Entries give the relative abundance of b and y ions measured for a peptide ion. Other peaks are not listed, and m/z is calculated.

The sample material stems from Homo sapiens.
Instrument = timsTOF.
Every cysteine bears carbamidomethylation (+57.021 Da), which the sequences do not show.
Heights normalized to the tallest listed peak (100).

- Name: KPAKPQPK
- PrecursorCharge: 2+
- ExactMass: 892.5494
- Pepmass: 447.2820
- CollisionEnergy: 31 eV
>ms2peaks
[244.1656,22] (y2)
[297.1921,31] (b3)
[372.2242,22] (y3)
[425.2871,26] (b4)
[469.2769,77] (y4)
[597.3719,25] (y5)
[650.3984,14] (b6)
[668.4090,48] (y6)
[747.4512,24] (b7)
[765.4617,100] (y7)
END

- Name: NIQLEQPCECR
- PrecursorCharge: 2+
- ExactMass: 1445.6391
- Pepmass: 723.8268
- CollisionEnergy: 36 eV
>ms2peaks
[335.1496,90] (y2)
[356.1928,75] (b3)
[464.1922,64] (y3)
[469.2769,41] (b4)
[598.3195,51] (b5)
[624.2228,51] (y4)
[721.2756,86] (y5)
[726.3781,50] (b6)
[849.3342,38] (y6)
[978.3768,53] (y7)
[983.4615,17] (b8)
[1091.4608,100] (y8)
[1219.5194,27] (y9)
END

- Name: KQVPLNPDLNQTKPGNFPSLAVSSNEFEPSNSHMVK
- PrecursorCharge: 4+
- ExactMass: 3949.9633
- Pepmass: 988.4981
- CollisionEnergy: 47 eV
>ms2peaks
[356.2292,64] (b3)
[450.2238,42] (y8++)
[453.2820,45] (b4)
[514.2806,47] (y4)
[566.3661,52] (b5)
[601.3126,52] (y5)
[674.8646,41] (b12++)
[680.4090,100] (b6)
[715.3556,43] (y6)
[738.9121,97] (b13++)
[753.3381,43] (y13++)
[777.4617,34] (b7)
[796.8541,53] (y14++)
[846.3883,82] (y15++)
[872.9706,63] (b16++)
[881.9069,50] (y16++)
[899.4404,43] (y8)
[938.4489,38] (y17++)
[946.5049,38] (b17++)
[1005.5728,32] (b9)
[1028.4829,34] (y9)
[1030.4913,55] (y19++)
[1038.5472,77] (b19++)
[1095.0894,44] (b20++)
[1130.6079,64] (b21++)
[1180.1421,80] (b22++)
[1418.6368,48] (y12)
[1530.2482,35] (y28++)
[1592.7009,17] (y14)
END

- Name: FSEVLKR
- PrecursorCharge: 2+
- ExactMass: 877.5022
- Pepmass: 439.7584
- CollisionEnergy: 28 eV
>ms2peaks
[303.2139,13] (y2)
[364.1503,6] (b3)
[416.2980,43] (y3)
[515.3664,54] (y4)
[644.4090,77] (y5)
[731.4410,100] (y6)
END

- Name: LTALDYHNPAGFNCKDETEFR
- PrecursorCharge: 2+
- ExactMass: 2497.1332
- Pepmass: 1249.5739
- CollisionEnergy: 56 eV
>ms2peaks
[552.2776,100] (y4)
[677.3505,56] (b6)
[681.3203,70] (y5)
[796.3472,77] (y6)
[814.4094,79] (b7)
[928.4523,74] (b8)
[1025.5051,62] (b9)
END

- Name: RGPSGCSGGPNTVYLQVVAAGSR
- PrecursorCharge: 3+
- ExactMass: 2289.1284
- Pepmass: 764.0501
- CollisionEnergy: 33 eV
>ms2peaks
[319.1725,38] (y3)
[390.2096,27] (y4)
[394.2247,99] (y8++)
[461.2467,30] (y5)
[560.3151,38] (y6)
[564.7462,100] (b12++)
[614.2804,43] (b13++)
[615.2668,36] (b6)
[659.3835,26] (y7)
[695.8121,62] (b14++)
[752.3541,50] (b15++)
[787.4421,77] (y8)
[816.3417,49] (b9)
[816.3834,54] (b16++)
[865.9176,26] (b17++)
[900.5261,30] (y9)
[950.9703,37] (b19++)
[1027.4374,26] (b11)
[1063.5895,30] (y10)
[1128.4851,51] (b12)
[1227.5535,5] (b13)
END

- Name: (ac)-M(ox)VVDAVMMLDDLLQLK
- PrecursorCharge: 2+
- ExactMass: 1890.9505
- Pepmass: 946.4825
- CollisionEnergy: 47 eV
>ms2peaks
[388.2554,69] (y3)
[614.4236,100] (y5)
[729.4505,77] (y6)
[844.4775,30] (y7)
[1088.6021,54] (y9)
[1219.6425,26] (y10)
END

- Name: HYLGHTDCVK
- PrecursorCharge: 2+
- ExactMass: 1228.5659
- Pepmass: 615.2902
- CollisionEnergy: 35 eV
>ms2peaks
[301.1295,94] (b2)
[406.2119,59] (y3)
[414.2136,16] (b3)
[471.2350,35] (b4)
[622.2865,28] (y5)
[759.3454,45] (y6)
[816.3669,100] (y7)
[929.4509,28] (y8)
[1083.4677,32] (b9)
[1092.5143,32] (y9)
END

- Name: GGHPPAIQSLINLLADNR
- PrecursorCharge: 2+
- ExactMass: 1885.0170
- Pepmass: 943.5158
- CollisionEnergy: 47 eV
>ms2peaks
[289.1619,57] (y2)
[349.1619,100] (b4)
[475.2259,64] (y4)
[517.2518,64] (b6)
[588.3100,77] (y5)
[815.4370,57] (y7)
[928.5211,57] (y8)
[958.5105,13] (b10)
[1128.6372,11] (y10)
[1185.6375,20] (b12)
[1634.9225,60] (y15)
END

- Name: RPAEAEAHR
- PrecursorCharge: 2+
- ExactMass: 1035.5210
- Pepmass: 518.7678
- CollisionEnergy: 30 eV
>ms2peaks
[383.2150,21] (y3)
[583.2947,95] (y5)
[654.3206,69] (b6)
[712.3373,78] (y6)
[725.3577,100] (b7)
[783.3744,66] (y7)
[862.4166,79] (b8)
[880.4272,79] (y8)
END

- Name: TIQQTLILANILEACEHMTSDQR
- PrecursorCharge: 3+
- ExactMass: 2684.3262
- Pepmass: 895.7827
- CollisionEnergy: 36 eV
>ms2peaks
[303.1775,55] (y2)
[343.1976,25] (b3)
[471.2562,35] (b4)
[572.3038,78] (b5)
[685.3879,67] (b6)
[737.3246,65] (y6)
[738.8139,54] (y12++)
[798.4720,43] (b7)
[852.3774,100] (y14++)
[887.8960,58] (y15++)
[944.4380,67] (y16++)
[982.5931,29] (b9)
[1000.9800,76] (y17++)
[1057.5221,47] (y18++)
[1108.0459,29] (y19++)
[1172.0752,51] (y20++)
[1236.1045,38] (y21++)
[1363.5365,15] (y11)
END

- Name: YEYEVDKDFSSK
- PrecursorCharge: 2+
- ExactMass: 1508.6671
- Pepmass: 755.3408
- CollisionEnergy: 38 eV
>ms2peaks
[293.1132,74] (b2)
[321.1768,77] (y3)
[456.1765,73] (b3)
[468.2453,47] (y4)
[585.2191,77] (b4)
[711.3672,14] (y6)
[826.3941,91] (y7)
[925.4625,73] (y8)
[927.4094,33] (b7)
[1054.5051,100] (y9)
[1217.5685,100] (y10)
[1276.5369,14] (b10)
END

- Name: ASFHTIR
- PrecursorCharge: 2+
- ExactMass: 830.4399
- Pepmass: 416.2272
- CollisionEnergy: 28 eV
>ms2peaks
[288.2030,28] (y2)
[389.2507,92] (y3)
[443.2037,23] (b4)
[526.3096,100] (y4)
[673.3780,25] (y5)
[760.4100,37] (y6)
END